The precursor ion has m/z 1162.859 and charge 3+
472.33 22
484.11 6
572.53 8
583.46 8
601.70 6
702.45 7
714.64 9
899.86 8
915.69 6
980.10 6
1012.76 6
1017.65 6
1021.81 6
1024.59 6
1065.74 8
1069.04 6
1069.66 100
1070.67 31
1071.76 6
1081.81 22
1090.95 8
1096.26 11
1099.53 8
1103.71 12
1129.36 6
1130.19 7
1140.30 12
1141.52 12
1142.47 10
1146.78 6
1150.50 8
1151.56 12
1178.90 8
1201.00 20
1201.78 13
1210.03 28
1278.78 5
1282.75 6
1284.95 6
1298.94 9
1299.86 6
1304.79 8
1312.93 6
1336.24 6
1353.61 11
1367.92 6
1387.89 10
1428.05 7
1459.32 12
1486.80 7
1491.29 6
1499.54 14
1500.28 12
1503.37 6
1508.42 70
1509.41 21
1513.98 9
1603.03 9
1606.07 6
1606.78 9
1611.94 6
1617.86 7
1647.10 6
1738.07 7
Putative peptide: KGPAESPDEGITTTEGEGEC[+71.0371]EQTPEELEPVEK
Reliability: probable, 90%
Modifications: propionamide on C20 | Elemental formula: C144H228N36O62S | Matched intensity: 48% | Bond coverage: 10 of 31 | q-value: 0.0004 | Protein's organism: Homo sapiens | Termini: one end was not made by the enzyme | Residues whose order the peaks leave open: K1-P3, A4-S6, P7-I11, T12-E15, G16-C20, Q22-T23, P24-E26, P29-K32
Labelled peaks:
- 472.33: y4
- 583.46: y5-H2O
- 601.70: y5
- 714.64: y6
- 1021.81: b20-H2O++
- 1069.66: y9
- 1070.67: y9 iso1
- 1081.81: b11
- 1201.00: b23-H2O++
- 1298.94: y11
- 1299.86: y11 iso1
- 1367.92: b14-NH3
- 1428.05: y12
- 1459.32: y26++
- 1499.54: b28-H2O++
- 1508.42: b28++
- 1513.98: b15
- 1603.03: y29++

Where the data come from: The specimen is from Homo sapiens. Conditions of this sample: material: neurons. Digestion enzyme: trypsin. Run on LTQ Orbitrap Velos, fragmented with CID. Fragment masses are of low resolution, good to about 0.5 m/z.